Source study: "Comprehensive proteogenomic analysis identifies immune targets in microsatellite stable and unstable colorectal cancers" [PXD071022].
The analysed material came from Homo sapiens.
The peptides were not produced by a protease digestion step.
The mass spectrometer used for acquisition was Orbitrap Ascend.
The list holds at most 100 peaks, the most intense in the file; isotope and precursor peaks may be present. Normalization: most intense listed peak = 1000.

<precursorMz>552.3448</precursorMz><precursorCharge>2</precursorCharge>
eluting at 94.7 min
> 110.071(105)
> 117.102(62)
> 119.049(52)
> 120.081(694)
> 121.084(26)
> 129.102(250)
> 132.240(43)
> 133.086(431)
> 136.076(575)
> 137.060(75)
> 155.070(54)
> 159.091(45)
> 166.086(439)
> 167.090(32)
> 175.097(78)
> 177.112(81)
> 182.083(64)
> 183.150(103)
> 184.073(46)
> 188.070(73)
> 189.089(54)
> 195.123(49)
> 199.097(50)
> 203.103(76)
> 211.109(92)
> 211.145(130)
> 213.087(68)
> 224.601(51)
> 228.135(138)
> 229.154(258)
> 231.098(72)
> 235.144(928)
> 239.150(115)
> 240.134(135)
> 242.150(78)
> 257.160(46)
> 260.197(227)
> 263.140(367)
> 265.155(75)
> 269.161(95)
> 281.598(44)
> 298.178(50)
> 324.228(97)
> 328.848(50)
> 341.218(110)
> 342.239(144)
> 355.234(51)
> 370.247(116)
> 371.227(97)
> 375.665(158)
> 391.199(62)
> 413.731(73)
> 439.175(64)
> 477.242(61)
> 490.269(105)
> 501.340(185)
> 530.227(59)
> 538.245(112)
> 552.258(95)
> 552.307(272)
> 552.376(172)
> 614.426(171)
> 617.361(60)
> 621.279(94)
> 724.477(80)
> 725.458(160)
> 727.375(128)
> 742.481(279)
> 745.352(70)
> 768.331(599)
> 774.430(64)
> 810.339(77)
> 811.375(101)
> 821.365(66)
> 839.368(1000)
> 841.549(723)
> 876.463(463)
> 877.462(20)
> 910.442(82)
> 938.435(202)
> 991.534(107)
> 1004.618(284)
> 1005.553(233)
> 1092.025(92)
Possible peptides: {"VYVQILQKL": 0.99}
Modifications: none
Molecular formula: C53H90N12O13
Monoisotopic mass: 1102.6750 Da
Explained intensity: 32%
Bonds covered: 6 of 8
Protein match: Origin recognition complex subunit 1 (ORC1, Q13415)
Neutral mass: 1102.675 Da
Order not fixed by the main ion series: L6-Q7, K8-L9
Labelled peaks: 235.144 a2, 841.549 y7, 136.076 imm Y, 263.140 b2, 1004.618 y8, 742.481 y6, 260.197 y2, 501.340 y4, 614.426 y5, 725.458 y6-NH3, 370.247 y3-H2O, 341.218 int. VQI, 490.269 b4, 371.227 y3-NH3, 391.199 int. YVQ, 355.234 int. QIL
Probably mixed in: HWDVTEAVF, 2+, precursor 552.26. Ions: 166.086 y1, 265.155 y2, 439.175 b3, 538.245 b4, 768.331 b6, 839.368 b7, 938.435 b8